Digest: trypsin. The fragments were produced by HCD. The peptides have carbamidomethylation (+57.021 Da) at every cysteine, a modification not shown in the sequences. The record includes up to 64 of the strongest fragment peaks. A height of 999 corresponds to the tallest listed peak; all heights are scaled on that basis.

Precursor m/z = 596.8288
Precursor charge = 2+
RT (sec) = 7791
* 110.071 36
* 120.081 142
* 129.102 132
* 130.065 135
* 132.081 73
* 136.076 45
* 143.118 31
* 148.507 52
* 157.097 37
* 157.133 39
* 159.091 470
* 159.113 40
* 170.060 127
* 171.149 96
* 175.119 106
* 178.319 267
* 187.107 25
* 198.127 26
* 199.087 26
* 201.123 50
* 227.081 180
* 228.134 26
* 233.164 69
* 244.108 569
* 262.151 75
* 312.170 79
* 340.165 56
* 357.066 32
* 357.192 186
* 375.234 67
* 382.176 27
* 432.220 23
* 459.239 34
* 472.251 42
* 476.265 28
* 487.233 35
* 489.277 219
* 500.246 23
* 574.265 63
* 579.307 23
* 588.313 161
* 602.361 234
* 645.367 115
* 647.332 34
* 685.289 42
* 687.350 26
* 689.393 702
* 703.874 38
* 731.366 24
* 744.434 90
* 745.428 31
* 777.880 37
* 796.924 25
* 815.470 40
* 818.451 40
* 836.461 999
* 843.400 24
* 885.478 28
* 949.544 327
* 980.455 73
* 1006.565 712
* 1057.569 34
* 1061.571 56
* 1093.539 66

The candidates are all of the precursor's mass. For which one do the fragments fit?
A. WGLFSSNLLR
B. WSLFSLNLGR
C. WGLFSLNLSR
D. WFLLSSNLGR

C, i.e. WGLFSLNLSR.

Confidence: 99%
Fragment ions:
- immonium F, 120.081
- immonium W, 159.091
- y1+, 175.119
- internal-SL, 201.123
- internal-LN, 228.134
- b2+, 244.108
- y2+, 262.151
- b3+, 357.192
- y3+, 375.234
- y4-NH3+, 472.251
- y4+, 489.277
- parent-NH3++, 588.313
- y5+, 602.361
- y6+, 689.393
- y7-H2O+, 818.451
- y7+, 836.461
- y8+, 949.544
- y9+, 1006.565